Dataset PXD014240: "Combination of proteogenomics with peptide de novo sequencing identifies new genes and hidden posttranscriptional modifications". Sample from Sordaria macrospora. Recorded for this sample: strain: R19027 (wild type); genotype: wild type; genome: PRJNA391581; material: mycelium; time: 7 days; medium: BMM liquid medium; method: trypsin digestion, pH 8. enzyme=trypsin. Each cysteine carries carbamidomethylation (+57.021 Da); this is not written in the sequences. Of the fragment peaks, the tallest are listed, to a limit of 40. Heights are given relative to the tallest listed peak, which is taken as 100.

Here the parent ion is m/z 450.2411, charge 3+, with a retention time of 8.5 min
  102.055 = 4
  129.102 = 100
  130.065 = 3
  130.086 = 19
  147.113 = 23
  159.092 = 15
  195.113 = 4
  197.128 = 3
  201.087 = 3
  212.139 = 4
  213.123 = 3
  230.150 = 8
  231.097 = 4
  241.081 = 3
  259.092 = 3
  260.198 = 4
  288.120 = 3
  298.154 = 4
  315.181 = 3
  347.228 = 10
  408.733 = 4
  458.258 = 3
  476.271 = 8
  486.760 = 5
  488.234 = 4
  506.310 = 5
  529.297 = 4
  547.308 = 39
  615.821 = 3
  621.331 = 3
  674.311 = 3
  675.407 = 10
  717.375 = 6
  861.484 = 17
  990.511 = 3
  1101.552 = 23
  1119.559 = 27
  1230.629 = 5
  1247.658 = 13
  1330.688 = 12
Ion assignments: 147.113 (y1 +K), 260.198 (y2 +L), 347.228 (y3 +S), 476.271 (y4 +E), 547.308 (y5 +A), 675.407 (y6 +K), 861.484 (y7 +W), 990.511 (y8 +E), 1119.559 (y9 +E), 1247.658 (y10 +K), 230.150 (b2 +TK), 488.234 (b4 +EE), 674.311 (b5 +W), 129.102 (y1-H2O), 130.086 (y1-NH3), 458.258 (y4-H2O), 529.297 (y5-H2O), 486.760 (y8-H2O²⁺), 1101.552 (y9-H2O), 1230.629 (y10-NH3), 615.821 (y10-NH3²⁺), 212.139 (b2-H2O), 213.123 (b2-NH3), 201.087 (AE internal), 231.097 (EE-CO internal), 241.081 (EE-H2O internal), 259.092 (EE internal), 288.120 (AES internal), 315.181 (WK internal), 102.055 (immonium E), 159.092 (immonium W)
Best match: TKEEWKAESLK 99%
Monoisotopic mass: 1347.7034 Da | Mass error: -1.5 ppm | Share of listed intensity explained: 90% | Bonds covered: 10 of 10 | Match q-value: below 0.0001 | Precursor neutral mass: 1347.701 Da